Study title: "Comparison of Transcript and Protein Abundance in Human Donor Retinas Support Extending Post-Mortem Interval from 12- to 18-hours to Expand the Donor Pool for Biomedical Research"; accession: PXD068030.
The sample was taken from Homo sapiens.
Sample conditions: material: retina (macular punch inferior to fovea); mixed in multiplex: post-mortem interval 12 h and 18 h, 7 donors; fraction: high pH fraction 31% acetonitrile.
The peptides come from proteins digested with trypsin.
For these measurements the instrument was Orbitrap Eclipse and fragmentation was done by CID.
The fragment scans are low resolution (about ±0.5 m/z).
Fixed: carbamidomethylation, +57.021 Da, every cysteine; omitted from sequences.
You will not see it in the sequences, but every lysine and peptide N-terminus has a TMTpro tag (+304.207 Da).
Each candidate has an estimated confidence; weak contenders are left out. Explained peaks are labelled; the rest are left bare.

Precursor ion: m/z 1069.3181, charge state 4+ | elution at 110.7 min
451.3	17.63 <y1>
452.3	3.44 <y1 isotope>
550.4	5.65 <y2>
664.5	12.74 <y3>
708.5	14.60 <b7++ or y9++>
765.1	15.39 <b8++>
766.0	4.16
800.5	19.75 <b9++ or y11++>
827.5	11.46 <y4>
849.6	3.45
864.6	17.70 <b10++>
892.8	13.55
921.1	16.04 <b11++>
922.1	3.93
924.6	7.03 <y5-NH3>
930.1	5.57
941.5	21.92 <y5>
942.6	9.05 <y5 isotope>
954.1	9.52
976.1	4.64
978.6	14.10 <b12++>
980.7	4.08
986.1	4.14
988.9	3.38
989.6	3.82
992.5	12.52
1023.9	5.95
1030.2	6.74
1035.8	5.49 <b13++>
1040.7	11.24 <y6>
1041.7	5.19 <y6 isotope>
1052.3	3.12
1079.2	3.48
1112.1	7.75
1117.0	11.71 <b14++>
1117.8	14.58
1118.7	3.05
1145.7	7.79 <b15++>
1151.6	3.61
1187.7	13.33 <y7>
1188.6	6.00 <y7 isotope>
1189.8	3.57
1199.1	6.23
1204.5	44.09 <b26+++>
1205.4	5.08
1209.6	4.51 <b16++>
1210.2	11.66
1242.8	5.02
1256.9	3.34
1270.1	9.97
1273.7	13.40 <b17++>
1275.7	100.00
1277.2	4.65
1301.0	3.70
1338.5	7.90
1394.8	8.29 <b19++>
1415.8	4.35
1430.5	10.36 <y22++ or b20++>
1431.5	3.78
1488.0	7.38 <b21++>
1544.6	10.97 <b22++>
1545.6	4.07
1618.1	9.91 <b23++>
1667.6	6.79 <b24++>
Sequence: KSEM[Oxidation]ESVLAQLDNYGQQELADLFVNYNVK
Chance of being right: 99%
Elemental formula: C171[13C]21H304N40[15N]6O60S | Monoisotopic mass: 4273.2398 Da | Bond coverage: 18 of 28 | Protein: Glycine--tRNA ligase (GARS1, P41250)